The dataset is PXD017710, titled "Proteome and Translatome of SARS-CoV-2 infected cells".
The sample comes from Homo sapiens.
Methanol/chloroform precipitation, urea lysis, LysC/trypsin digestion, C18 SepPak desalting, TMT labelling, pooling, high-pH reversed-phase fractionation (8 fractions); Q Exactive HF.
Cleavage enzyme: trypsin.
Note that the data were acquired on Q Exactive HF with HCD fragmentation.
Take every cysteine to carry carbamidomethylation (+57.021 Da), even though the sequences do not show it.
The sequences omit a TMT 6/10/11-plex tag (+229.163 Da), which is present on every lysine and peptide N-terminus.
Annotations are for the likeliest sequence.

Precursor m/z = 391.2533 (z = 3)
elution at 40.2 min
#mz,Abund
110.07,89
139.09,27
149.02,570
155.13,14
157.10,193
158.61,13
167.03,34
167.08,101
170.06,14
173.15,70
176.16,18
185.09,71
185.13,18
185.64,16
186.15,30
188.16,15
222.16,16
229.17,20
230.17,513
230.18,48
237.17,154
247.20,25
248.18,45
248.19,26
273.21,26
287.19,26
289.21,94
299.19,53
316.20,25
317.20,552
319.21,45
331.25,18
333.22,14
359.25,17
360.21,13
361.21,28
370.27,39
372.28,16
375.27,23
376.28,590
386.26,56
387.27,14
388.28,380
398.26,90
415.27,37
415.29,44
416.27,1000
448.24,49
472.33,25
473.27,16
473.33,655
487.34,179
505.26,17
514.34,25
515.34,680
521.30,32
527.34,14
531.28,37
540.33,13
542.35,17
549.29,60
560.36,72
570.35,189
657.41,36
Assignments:
m/z 230.17: tag ion
m/z 237.17: y(2)++
m/z 359.25: y(1)-NH3+
m/z 376.28: y(1)+
m/z 473.33: y(2)+
m/z 487.34: a(3)+
m/z 515.34: b(3)+
m/z 542.35: y(3)-H2O+
m/z 560.36: y(3)+
m/z 657.41: y(4)+
Proposed peptide: TLAPSPK (90%)
Modified residues: only the fixed ones | Theoretical neutral mass: 1170.7378 Da | Error: +0.2 ppm | Matched intensity: 39% | Backbone bonds with an ion: 4 of 6 | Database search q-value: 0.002 | Source protein: Mitotic checkpoint serine/threonine-protein kinase BUB1 (BUB1, O43683) | Position in protein: 589-595 | Taxon: Homo sapiens | Precursor neutral mass: 1170.738 Da